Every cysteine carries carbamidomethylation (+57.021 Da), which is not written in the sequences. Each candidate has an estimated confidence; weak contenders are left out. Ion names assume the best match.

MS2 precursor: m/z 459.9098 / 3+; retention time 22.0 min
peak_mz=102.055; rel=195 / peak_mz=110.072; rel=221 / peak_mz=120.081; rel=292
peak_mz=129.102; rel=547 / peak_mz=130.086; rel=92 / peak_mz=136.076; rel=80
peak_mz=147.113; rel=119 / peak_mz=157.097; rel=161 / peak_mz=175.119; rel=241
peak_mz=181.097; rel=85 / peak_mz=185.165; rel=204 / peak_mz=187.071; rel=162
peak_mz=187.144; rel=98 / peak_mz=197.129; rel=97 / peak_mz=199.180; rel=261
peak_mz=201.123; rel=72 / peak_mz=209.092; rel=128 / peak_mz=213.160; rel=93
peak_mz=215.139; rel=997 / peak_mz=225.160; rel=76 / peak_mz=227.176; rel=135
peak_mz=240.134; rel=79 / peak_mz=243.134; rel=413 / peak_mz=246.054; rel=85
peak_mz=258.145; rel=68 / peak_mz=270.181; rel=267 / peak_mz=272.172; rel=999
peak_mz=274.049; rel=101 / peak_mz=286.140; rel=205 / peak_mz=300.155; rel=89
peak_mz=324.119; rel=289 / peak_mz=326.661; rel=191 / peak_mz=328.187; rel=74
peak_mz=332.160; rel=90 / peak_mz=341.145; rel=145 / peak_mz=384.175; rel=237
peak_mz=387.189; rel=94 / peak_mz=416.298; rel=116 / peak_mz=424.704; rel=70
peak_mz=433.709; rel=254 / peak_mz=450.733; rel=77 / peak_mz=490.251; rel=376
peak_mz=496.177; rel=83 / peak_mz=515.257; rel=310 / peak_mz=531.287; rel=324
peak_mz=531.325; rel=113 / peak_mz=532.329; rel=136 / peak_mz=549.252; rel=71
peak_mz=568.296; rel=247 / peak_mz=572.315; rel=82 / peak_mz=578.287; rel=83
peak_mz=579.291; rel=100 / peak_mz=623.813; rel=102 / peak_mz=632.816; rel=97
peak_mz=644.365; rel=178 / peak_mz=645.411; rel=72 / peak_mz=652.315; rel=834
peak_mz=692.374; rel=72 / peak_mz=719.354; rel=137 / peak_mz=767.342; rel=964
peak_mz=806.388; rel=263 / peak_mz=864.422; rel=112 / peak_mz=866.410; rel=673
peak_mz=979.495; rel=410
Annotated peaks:
- y1, 175.119
- y2, 272.172
- y4, 515.257
- y5, 652.315
- y5^2+, 326.661
- y6, 767.342
- y6^2+, 384.175
- y7, 866.410
- y7^2+, 433.709
- y8, 979.495
- y8^2+, 490.251
- y10^2+, 568.296
- y11^2+, 632.816
- b2, 243.134
- b3, 300.155
- y7-18^2+, 424.704
- y11-18^2+, 623.813
- a2, 215.139
- GV-28 internal, 129.102
- GV internal, 157.097
- VL-28 internal, 185.165
- EG internal, 187.071
- VL internal, 213.160
- GVL internal, 270.181
- EGV internal, 286.140
- LVN[Deamidated] internal, 328.187
- NEP internal, 341.145
- N[Deamidated]HNE internal, 496.177
- E immonium, 102.055
- H immonium, 110.072
Candidate: LEGVLVN[Deamidated]HNEPR
Assignment confidence: confident
PTMs: deamidation on N7 | Elemental formula: C59H96N18O20 | Explained intensity: 70% | Bond coverage: 10 of 11 | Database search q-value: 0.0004 | Measured neutral mass: 1376.708 Da | Order not shown by the fragments: N9-E10

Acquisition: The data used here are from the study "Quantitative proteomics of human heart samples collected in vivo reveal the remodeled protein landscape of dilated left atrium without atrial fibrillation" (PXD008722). The sample was sourced from Homo sapiens. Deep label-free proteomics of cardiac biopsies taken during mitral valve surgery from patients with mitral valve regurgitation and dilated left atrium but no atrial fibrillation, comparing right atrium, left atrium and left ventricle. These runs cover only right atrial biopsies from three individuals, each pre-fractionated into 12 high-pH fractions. The sample: material: right atrium biopsy; clinical group: mitral valve regurgitation; fraction: 7. Protease for the digest: trypsin. Fragmentation: HCD; instrument: Q Exactive.